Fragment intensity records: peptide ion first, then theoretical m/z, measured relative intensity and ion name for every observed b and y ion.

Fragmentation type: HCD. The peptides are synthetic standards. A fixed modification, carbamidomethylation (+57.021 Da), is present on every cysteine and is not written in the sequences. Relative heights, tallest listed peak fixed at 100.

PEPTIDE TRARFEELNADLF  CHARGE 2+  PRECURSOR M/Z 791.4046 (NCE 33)
<pre>
166.086;2 <y1>
258.156;1 <b2>
279.170;2 <y2>
381.206;3 <b6++>
445.728;5 <b7++>
502.270;2 <b8++>
559.291;7 <b9++>
594.810;4 <b10++>
652.323;100 <b11++>
708.865;7 <b12++>
740.881;1 <y12++>
761.405;2 <b6>
1324.653;2 <y11>
</pre>

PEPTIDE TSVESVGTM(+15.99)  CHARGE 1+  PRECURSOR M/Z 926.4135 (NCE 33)
<pre>
166.053;100 <y1>
189.087;23 <b2>
267.101;74 <y2>
288.155;23 <b3>
324.122;98 <y3>
417.198;42 <b4>
423.191;66 <y4>
504.230;29 <b5>
510.223;26 <y5>
</pre>

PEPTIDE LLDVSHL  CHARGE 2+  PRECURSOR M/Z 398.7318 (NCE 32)
<pre>
227.175;16 <b2>
269.161;100 <y2>
356.193;57 <y3>
455.261;17 <y4>
570.288;76 <y5>
665.362;5 <b6>
683.372;30 <y6>
</pre>

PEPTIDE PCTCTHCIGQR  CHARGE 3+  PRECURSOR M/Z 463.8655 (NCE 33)
<pre>
175.119;25 <y1>
258.091;25 <b2>
303.178;5 <y2>
317.160;3 <y5++>
359.138;7 <b3>
360.199;60 <y3>
379.141;10 <b6++>
385.690;26 <y6++>
436.214;12 <y7++>
459.157;9 <b7++>
473.283;54 <y4>
516.229;24 <y8++>
519.169;4 <b4>
544.210;1 <b9++>
566.753;45 <y9++>
620.217;4 <b5>
633.314;100 <y5>
646.768;72 <y10++>
757.276;4 <b6>
770.373;39 <y6>
871.420;30 <y7>
1031.451;15 <y8>
1132.499;2 <y9>
</pre>

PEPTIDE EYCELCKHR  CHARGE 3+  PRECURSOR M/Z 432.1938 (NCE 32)
<pre>
156.593;3 <y2++>
175.119;58 <y1>
220.640;3 <y3++>
300.655;38 <y4++>
312.178;76 <y2>
357.197;39 <y5++>
421.719;33 <y6++>
440.273;45 <y3>
453.144;3 <b3>
501.734;100 <y7++>
583.266;13 <y8++>
600.303;58 <y4>
713.388;35 <y5>
842.430;9 <y6>
1002.461;1 <y7>
</pre>

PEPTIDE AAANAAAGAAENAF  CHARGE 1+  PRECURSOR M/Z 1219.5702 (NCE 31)
<pre>
143.081;10 <b2>
214.119;18 <b3>
328.162;86 <b4>
399.199;100 <b5>
470.236;88 <b6>
541.273;35 <b7>
598.294;85 <b8>
669.331;86 <b9>
679.305;11 <y7>
740.369;35 <b10>
750.342;19 <y8>
821.379;10 <y9>
869.411;21 <b11>
1054.491;21 <b13>
</pre>

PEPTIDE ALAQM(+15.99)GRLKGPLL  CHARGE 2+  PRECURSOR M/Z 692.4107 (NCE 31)
<pre>
132.102;2 <y1>
185.128;74 <b2>
245.186;8 <y2>
256.166;29 <b3>
342.239;38 <y3>
384.224;13 <b4>
399.260;59 <y4>
493.284;4 <b9++>
500.802;9 <y9++>
521.795;9 <b10++>
527.355;21 <y5>
531.260;7 <b5>
564.832;31 <y10++>
570.321;15 <b11++>
600.350;100 <y11++>
626.863;41 <b12++>
640.439;8 <y6>
656.892;21 <y12++>
744.382;11 <b7>
796.540;4 <y7>
853.562;31 <y8>
857.466;16 <b8>
985.561;63 <b9>
1000.597;21 <y9>
1042.583;28 <b10>
1128.656;11 <y10>
1199.693;19 <y11>
</pre>

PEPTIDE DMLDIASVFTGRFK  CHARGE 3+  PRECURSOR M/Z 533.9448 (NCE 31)
<pre>
147.113;9 <y1>
247.075;59 <b2>
360.159;10 <b3>
378.214;7 <y6++>
427.748;7 <y7++>
471.264;11 <y8++>
475.186;7 <b4>
506.782;33 <y9++>
507.304;26 <y4>
563.324;34 <y10++>
608.352;35 <y5>
620.838;73 <y11++>
677.380;100 <y12++>
755.420;72 <y6>
854.488;20 <y7>
941.520;41 <y8>
1012.557;27 <y9>
</pre>

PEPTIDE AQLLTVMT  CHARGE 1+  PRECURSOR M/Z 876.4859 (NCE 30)
<pre>
200.103;84 <b2>
251.106;16 <y2>
313.187;100 <b3>
426.271;12 <b4>
527.319;13 <b5>
626.387;5 <b6>
</pre>

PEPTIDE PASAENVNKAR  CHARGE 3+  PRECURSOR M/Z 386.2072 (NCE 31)
<pre>
169.097;29 <b2>
175.119;81 <y1>
244.651;9 <y4++>
246.156;29 <y2>
256.129;11 <b3>
294.185;5 <y5++>
327.166;14 <b4>
351.206;13 <y6++>
374.251;31 <y3>
415.728;17 <y7++>
451.246;31 <y8++>
456.209;21 <b5>
488.294;100 <y4>
494.762;56 <y9++>
530.281;31 <y10++>
570.252;17 <b6>
587.362;29 <y5>
669.320;3 <b7>
701.405;40 <y6>
830.448;21 <y7>
901.485;12 <y8>
</pre>

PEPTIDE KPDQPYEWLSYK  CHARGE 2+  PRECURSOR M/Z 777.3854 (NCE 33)
<pre>
147.113;69 <y1>
226.155;51 <b2>
310.176;75 <y2>
341.182;35 <b3>
397.208;93 <y3>
429.703;3 <b7++>
469.241;21 <b4>
510.292;33 <y4>
522.743;8 <b8++>
543.269;6 <y8++>
566.293;2 <b5>
579.285;4 <b9++>
622.801;5 <b10++>
696.372;40 <y5>
704.333;6 <b11++>
713.338;25 <y11++>
729.357;8 <b6>
825.414;16 <y6>
858.399;40 <b7>
988.477;11 <y7>
1044.479;34 <b8>
1085.530;100 <y8>
1157.563;20 <b9>
1213.589;18 <y9>
1244.595;25 <b10>
1328.616;28 <y10>
1407.658;10 <b11>
1425.668;44 <y11>
</pre>